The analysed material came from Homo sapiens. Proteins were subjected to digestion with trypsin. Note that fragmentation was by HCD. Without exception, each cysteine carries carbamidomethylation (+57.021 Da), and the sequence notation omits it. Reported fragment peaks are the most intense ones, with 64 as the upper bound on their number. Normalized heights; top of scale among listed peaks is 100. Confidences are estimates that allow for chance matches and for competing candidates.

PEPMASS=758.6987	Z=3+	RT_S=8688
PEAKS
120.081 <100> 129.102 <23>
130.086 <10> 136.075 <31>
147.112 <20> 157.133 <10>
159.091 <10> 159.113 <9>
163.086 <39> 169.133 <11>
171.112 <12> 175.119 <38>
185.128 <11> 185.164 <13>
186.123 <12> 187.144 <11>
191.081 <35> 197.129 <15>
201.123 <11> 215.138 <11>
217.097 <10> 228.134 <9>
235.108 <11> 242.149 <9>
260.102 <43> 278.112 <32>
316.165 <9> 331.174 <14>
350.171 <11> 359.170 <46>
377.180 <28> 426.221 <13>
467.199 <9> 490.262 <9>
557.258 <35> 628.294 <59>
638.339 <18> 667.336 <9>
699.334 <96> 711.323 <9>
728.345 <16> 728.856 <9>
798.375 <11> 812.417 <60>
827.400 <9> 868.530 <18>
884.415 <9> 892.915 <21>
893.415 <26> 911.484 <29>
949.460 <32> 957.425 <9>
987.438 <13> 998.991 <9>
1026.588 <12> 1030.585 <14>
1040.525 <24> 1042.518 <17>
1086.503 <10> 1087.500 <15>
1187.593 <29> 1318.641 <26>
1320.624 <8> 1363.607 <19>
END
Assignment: [+43.0058]-FSVLNSQHMFEVLAAMNHR
Confidence: near certain, 99%
PTMs: carbamylation on the N-terminus; Formula: C99H152N30O28S2; Monoisotopic mass: 2273.0834 Da; Mass error: -4.0 ppm; From protein: FAST kinase domain-containing protein 2, mitochondrial (FASTKD2, Q9NYY8); Location: 340-358; Organism: Homo sapiens; Neutral mass: 2273.074 Da
Fragment ions: [(175.119, "y1+"), (426.221, "y3+"), (557.258, "y4+"), (628.294, "y5+"), (699.334, "y6+"), (350.171, "y6++"), (812.417, "y7+"), (911.484, "y8+"), (1040.525, "y9+"), (1187.593, "y10+"), (1318.641, "y11+"), (728.345, "y12++"), (892.915, "y15++"), (949.460, "y16++"), (998.991, "y17++"), (1042.518, "y18++"), (191.081, "b1+"), (278.112, "b2+"), (377.180, "b3+"), (490.262, "b4+"), (1087.500, "b9+"), (1363.607, "b11+"), (260.102, "b2-H2O+"), (359.170, "b3-H2O+"), (163.086, "a1+"), (157.133, "internal LA-CO"), (185.128, "internal LA"), (228.134, "internal LN"), (467.199, "internal NSQH"), (120.081, "imm(F)"), (893.415, "y15++ isotope")]